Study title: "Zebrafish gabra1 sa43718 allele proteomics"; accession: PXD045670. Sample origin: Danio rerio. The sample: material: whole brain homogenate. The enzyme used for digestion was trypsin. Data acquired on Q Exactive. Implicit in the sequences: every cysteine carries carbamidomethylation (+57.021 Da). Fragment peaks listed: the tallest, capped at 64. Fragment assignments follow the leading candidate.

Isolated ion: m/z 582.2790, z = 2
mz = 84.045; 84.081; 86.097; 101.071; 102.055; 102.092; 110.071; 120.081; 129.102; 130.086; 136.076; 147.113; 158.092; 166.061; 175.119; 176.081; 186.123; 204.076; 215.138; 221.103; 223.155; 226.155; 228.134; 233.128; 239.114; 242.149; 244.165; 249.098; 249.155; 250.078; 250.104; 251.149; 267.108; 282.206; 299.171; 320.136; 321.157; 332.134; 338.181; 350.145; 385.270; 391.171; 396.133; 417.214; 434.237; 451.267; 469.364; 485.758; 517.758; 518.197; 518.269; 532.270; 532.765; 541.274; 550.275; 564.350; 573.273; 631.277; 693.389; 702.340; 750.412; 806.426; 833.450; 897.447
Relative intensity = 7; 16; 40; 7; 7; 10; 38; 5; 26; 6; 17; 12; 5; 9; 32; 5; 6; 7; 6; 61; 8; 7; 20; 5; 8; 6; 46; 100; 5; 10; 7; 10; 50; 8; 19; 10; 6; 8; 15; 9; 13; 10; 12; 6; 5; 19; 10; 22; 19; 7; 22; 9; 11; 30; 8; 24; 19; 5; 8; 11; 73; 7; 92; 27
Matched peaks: y1 (175.119) | y2 (338.181) | y3 (451.267) | y4 (564.350) | y5 (693.389) | y6 (750.412) | y7 (897.447) | y8(2+) (517.758) | b2 (267.108) | y1-NH3 (158.092) | y2-NH3 (321.157) | y3-NH3 (434.237) | y7-CH4SO (833.450) | y8-CH4SO(2+) (485.758) | b2-H2O (249.098) | b3-CH4SO (350.145) | b3-H2O (396.133) | a1 (102.055) | a2 (239.114) | precursor-CH4SO(2+) (550.275) | precursor-H2O(2+) (573.273) | imm. E-H2O (84.045) | imm. L/I (86.097) | imm. H (110.071) | imm. Y (136.076)
Candidate: EHM(+15.99)GEILYR
Reliability: confident
Molecular formula: C50H78N14O16S | Theoretical neutral mass: 1162.5441 Da | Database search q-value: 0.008 | Observed mass: 1162.543 Da